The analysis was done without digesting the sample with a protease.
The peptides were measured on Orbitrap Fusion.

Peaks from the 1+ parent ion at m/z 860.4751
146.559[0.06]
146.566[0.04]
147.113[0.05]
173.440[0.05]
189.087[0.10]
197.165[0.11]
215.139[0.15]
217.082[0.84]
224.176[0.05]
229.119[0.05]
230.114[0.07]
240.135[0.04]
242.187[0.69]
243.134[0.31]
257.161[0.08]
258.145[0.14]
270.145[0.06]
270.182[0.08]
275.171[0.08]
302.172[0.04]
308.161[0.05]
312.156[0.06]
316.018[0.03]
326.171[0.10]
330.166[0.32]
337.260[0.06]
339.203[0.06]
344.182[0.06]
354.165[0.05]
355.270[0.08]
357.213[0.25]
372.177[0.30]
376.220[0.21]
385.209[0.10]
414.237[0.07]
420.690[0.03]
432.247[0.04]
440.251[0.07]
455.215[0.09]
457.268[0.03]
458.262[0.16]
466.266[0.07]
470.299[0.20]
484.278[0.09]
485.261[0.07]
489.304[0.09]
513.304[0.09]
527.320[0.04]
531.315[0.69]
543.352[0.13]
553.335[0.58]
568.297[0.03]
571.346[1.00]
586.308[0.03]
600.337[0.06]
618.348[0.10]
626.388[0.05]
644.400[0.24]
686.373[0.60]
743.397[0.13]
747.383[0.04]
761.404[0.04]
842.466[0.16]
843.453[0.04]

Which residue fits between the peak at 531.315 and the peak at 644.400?
The separation is 113.085, consistent with leucine or isoleucine (L/I) at residue mass 113.084.

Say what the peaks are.
531.315 y5 | 644.400 y6 | 217.082 b2 | 330.166 b3 | 458.262 b4 | 571.346 b5 | 686.373 b6 | 743.397 b7 | 385.209 y4-18 | 513.304 y5-18 | 626.388 y6-18 | 440.251 b4-18 | 553.335 b5-18 | 189.087 a2 | 302.172 a3 | 543.352 a5 | 842.466 precursor-18 | 843.453 precursor-17 | 215.139 internal EI-28 | 229.119 internal LD | 242.187 internal IK | 243.134 internal EI | 355.270 internal IKL | 357.213 internal KLD | 414.237 internal KLDG | 470.299 internal IKLD

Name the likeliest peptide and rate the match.
SEIKLDGV
Match confidence: near certain

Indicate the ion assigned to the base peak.
The m/z 571.346 peak is b5, meaning the first 5 residues (SEIKL), charge 1+.

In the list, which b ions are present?
b2, b3, b4, b5, b6 and b7.

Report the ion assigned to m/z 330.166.
m/z 330.166 is labelled b3, which refers to the first 3 residues (SEI), charge 1+.

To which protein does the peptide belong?
Translin-associated protein X (TSNAX, Q99598), residues 90 to 97.